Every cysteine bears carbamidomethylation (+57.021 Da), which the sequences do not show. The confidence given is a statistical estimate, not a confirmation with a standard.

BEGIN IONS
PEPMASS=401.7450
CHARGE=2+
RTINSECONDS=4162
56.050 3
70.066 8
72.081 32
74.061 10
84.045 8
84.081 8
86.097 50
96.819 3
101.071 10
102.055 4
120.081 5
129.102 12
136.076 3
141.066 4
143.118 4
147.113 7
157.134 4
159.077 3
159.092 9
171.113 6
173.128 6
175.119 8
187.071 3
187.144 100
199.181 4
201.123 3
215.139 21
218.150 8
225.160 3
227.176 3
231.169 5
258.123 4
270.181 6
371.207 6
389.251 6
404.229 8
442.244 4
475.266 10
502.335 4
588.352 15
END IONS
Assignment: TLLAWAK
ID confidence: confident, 99%
PTMs: none
Chemical formula: C39H63N9O9
Calculated mass: 801.4749 Da
Precursor mass error: +0.7 ppm
Explained intensity: 67%
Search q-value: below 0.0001
Protein: Acetylglutamate kinase (argB, P0A6C9)
Taxon: Escherichia coli
Order not shown by the fragments: T1-L2
Interpreted peaks:
a2: 187.144
immonium L/I: 86.097
b2: 215.139
y5: 588.352
y1-H2O: 129.102
a1: 74.061
y4: 475.266
immonium W: 159.092
y2: 218.150
immonium K-NH3: 84.081
y3: 404.229
y1: 147.113
internal LAW: 371.207
internal LAWA: 442.244
internal LL-CO: 199.181
internal AW: 258.123
y2-NH3: 201.123
internal LL: 227.176

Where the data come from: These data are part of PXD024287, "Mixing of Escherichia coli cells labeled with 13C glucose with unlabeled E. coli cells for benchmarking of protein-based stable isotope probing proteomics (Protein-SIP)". Sample organism: Escherichia coli. The protease here was trypsin. Measured on Q Exactive Plus (HCD).